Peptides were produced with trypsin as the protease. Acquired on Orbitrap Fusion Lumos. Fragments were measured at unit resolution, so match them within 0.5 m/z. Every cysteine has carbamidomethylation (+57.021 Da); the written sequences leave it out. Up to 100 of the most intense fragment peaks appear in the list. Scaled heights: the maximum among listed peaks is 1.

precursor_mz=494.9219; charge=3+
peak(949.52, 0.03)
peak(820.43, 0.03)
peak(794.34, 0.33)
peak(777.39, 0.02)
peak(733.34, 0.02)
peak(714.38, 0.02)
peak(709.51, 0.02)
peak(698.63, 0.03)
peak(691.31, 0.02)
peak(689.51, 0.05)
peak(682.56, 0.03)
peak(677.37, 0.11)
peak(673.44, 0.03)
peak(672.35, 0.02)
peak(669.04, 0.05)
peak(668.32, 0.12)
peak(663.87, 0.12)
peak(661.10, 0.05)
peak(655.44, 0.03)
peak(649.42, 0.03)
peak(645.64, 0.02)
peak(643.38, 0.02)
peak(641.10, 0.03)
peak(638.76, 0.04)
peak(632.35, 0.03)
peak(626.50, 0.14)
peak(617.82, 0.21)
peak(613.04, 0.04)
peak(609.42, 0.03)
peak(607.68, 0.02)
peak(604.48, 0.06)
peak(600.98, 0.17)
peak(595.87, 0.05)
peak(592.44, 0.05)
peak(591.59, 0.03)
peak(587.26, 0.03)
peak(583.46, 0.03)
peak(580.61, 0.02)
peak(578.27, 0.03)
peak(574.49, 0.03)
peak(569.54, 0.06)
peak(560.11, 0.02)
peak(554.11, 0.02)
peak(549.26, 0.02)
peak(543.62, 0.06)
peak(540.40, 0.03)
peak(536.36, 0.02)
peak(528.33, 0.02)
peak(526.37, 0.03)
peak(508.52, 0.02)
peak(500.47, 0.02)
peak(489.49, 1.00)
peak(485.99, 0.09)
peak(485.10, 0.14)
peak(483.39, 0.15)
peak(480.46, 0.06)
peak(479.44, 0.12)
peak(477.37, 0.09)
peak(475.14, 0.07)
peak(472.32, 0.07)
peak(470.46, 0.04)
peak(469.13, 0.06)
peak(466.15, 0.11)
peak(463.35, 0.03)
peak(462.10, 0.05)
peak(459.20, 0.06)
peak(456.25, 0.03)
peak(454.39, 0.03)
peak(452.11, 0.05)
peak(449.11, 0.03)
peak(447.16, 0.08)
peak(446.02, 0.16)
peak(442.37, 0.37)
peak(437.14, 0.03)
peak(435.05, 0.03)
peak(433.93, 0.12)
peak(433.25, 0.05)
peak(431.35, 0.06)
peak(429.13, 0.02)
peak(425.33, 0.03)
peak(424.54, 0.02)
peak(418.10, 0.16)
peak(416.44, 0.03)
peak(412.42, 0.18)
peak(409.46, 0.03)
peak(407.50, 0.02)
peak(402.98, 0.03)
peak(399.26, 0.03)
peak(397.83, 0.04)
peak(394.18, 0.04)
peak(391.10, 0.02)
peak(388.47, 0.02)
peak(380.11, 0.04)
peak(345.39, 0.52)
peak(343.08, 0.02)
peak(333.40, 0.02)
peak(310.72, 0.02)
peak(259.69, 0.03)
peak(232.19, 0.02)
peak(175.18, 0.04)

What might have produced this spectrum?
SGSPHRGDSIGRTR
How sure: confident, 99%
Not ruled out: -

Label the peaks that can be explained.
175.18	y1
232.19	b3
345.39	y6²⁺
418.10	y11³⁺
466.15	b5
617.82	y11-NH3²⁺ or y11-H2O²⁺
626.50	y11²⁺
794.34	b8

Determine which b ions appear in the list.
b3, b5 and b8.

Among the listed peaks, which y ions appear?
y1, y6 and y11.

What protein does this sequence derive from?
Regulating synaptic membrane exocytosis protein 2 isoform X41 (RIMS2, A0ABM5GCG5), residues 1031 to 1044.